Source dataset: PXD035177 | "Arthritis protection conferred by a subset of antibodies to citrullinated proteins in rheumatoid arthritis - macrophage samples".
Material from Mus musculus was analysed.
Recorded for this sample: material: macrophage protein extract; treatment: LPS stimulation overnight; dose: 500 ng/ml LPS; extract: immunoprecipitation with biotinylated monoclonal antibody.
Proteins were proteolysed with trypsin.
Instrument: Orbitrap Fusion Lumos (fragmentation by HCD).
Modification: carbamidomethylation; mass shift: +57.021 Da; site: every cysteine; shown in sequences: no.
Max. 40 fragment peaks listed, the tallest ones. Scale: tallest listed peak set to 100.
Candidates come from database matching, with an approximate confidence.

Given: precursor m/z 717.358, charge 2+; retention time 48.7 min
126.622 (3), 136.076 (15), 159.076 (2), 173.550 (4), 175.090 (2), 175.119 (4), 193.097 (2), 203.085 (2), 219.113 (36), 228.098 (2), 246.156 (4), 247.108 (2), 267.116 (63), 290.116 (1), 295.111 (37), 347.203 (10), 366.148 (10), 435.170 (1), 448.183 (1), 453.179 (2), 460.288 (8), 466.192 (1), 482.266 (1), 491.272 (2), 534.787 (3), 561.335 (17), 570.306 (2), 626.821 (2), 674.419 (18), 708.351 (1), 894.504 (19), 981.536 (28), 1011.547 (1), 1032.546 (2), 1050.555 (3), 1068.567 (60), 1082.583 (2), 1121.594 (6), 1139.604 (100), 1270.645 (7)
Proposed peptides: no reliable match
Measured neutral mass: 1432.701 Da